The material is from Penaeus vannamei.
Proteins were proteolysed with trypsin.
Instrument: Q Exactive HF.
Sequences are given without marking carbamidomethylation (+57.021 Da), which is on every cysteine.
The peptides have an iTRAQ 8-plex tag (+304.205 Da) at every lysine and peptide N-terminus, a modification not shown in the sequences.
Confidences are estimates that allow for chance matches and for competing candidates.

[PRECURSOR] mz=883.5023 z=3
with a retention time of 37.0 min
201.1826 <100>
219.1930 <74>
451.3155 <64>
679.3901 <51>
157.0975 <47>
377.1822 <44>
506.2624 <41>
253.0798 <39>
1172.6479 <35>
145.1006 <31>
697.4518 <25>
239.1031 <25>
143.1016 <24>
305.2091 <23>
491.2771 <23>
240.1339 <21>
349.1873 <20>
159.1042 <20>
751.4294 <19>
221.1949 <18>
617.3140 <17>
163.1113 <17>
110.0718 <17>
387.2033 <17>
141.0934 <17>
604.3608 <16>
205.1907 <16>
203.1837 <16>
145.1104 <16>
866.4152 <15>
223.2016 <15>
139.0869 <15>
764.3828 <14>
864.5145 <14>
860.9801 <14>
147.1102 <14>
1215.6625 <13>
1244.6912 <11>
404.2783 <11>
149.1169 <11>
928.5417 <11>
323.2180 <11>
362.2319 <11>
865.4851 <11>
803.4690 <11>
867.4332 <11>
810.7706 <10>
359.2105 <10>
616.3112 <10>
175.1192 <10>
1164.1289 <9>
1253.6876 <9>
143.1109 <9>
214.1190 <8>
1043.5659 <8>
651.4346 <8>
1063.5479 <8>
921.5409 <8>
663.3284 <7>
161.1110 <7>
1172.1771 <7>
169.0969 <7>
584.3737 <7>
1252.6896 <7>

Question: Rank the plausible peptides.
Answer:
* GEIFLGHKDDNYSIK [99%]

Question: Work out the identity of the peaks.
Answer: 110.0718 is imm H, 362.2319 is b_1, 451.3155 is y_1, 491.2771 is b_2, 604.3608 is b_3, 651.4346 is y_3, 751.4294 is b_4, 803.4690 is b_9^2, 860.9801 is b_10^2, 864.5145 is b_5, 921.5409 is b_6, 928.5417 is y_5, 1043.5659 is y_6

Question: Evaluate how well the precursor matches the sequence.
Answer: Theoretical m/z 883.4985; mass error +4.3 ppm.

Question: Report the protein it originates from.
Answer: Centaurin-alpha 1-like protein (C7M84_013016, A0A3R7PES1), residues 293 to 307.

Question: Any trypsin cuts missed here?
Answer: 1, located after K8.

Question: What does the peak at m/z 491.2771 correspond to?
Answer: Identity of m/z 491.2771: b_2 - the first 2 residues (GE), charge 1+.